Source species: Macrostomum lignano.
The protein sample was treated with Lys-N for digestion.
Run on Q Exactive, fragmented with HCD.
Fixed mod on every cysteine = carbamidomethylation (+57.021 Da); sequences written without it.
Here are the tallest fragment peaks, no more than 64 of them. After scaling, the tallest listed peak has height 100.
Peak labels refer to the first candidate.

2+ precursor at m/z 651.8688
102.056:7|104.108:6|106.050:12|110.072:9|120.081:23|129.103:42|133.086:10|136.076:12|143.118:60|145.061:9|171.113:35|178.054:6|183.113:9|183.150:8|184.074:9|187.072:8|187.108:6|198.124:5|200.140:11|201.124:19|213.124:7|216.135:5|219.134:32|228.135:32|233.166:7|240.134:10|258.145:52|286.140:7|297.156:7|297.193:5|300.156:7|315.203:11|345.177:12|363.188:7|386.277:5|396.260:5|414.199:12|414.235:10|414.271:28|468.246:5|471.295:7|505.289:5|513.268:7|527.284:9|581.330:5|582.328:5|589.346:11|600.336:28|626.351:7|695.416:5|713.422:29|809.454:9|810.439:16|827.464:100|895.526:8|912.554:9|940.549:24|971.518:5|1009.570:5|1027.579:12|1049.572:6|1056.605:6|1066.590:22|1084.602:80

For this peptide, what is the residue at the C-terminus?
Serine, S.

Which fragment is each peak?
immonium E = 102.056 | y1+ = 106.050 | int(GL-CO) = 143.118 | int(SG) = 145.061 | int(GL) = 171.113 | int(GE) = 187.072 | int(SV) = 187.108 | b2-H2O+ = 198.124 | int(LN-CO) = 200.140 | y2-H2O+ = 201.124 | b2+ = 216.135 | y2+ = 219.134 | int(LN) = 228.135 | y3-H2O+ = 258.145 | int(VGE) = 286.140 | b3-H2O+ = 297.193 | int(GEL) = 300.156 | b3+ = 315.203 | y4-H2O+ = 345.177 | y4+ = 363.188 | a4+ = 386.277 | b4-H2O+ = 396.260 | int(GELN) = 414.199 | b8++ = 414.235 | b4+ = 414.271 | b5+ = 471.295 | b10-H2O++ = 505.289 | b6-H2O+ = 582.328 | b6+ = 600.336 | b7-H2O+ = 695.416 | b7+ = 713.422 | b8-H2O+ = 809.454 | b8-NH3+ = 810.439 | b8+ = 827.464 | a9+ = 912.554 | b9+ = 940.549 | b10-H2O+ = 1009.570 | b10+ = 1027.579 | a11+ = 1056.605 | b11-H2O+ = 1066.590 | b11+ = 1084.602

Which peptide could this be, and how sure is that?
KSVVGELNISGLS (0.99)